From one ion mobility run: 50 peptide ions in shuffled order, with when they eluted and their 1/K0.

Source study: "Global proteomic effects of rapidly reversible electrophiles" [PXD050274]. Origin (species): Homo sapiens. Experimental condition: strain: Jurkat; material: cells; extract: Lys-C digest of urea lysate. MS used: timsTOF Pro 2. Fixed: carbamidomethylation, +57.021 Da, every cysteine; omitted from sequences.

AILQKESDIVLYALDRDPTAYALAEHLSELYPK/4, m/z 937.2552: 49.5 min, 1/K0 1.144
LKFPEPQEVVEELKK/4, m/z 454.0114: 36.5 min, 1/K0 0.763
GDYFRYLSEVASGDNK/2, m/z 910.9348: 36.8 min, 1/K0 1.131
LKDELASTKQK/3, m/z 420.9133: 14.2 min, 1/K0 0.748
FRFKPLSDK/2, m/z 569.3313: 24.0 min, 1/K0 0.907
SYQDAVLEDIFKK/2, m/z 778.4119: 39.3 min, 1/K0 1.082
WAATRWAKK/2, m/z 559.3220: 19.4 min, 1/K0 0.903
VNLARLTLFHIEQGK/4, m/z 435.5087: 35.7 min, 1/K0 0.807
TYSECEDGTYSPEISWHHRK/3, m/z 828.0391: 23.6 min, 1/K0 0.961
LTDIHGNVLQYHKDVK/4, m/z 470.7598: 22.7 min, 1/K0 0.833
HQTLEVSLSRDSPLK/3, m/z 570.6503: 27.2 min, 1/K0 0.892
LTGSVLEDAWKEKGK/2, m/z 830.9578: 28.2 min, 1/K0 1.101
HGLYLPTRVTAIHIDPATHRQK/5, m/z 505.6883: 27.2 min, 1/K0 0.897
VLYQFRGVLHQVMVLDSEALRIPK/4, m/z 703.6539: 44.7 min, 1/K0 0.965
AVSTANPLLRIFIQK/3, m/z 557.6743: 42.1 min, 1/K0 0.867
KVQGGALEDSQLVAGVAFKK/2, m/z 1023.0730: 30.7 min, 1/K0 1.259
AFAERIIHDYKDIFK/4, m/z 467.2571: 35.1 min, 1/K0 0.765
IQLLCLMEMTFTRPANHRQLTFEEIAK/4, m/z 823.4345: 45.4 min, 1/K0 1.047
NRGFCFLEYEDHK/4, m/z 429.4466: 29.8 min, 1/K0 0.731
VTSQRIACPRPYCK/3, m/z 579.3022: 18.3 min, 1/K0 0.873
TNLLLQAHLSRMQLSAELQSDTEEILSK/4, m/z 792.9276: 43.5 min, 1/K0 1.031
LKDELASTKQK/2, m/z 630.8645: 14.2 min, 1/K0 0.927
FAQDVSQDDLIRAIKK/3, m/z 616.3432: 30.3 min, 1/K0 0.881
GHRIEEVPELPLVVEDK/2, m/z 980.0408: 33.6 min, 1/K0 1.152
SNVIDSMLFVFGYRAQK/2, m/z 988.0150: 48.7 min, 1/K0 1.236
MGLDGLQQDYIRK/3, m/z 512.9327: 30.6 min, 1/K0 0.795
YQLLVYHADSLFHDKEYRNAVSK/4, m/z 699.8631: 31.7 min, 1/K0 0.931
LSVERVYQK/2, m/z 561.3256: 21.4 min, 1/K0 0.888
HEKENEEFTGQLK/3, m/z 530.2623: 19.4 min, 1/K0 0.822
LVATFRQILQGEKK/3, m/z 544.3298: 29.9 min, 1/K0 0.824
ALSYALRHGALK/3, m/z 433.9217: 22.4 min, 1/K0 0.731
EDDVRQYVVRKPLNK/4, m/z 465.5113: 22.1 min, 1/K0 0.729
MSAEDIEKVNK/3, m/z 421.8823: 22.4 min, 1/K0 0.748
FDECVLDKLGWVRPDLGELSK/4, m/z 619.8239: 43.0 min, 1/K0 0.904
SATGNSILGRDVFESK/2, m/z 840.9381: 30.3 min, 1/K0 1.118
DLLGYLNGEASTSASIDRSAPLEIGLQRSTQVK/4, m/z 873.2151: 42.0 min, 1/K0 1.101
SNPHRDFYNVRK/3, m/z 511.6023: 15.9 min, 1/K0 0.748
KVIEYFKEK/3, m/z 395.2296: 20.6 min, 1/K0 0.738
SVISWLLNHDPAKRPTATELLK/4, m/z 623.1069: 40.4 min, 1/K0 0.937
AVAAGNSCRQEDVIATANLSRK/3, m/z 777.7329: 23.6 min, 1/K0 1.025
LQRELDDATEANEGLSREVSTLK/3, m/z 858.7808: 30.3 min, 1/K0 1.065
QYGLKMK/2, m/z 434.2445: 20.0 min, 1/K0 0.822
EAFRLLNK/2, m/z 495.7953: 26.4 min, 1/K0 0.839
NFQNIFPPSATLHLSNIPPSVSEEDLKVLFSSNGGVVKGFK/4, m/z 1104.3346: 47.4 min, 1/K0 1.262
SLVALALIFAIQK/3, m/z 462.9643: 55.2 min, 1/K0 0.801
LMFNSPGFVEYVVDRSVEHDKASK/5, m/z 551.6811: 40.2 min, 1/K0 0.825
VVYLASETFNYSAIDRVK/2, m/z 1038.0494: 36.5 min, 1/K0 1.227
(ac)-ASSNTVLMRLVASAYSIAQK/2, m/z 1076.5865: 54.4 min, 1/K0 1.272
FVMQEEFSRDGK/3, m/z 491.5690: 27.2 min, 1/K0 0.771
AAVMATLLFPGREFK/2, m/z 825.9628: 40.2 min, 1/K0 1.127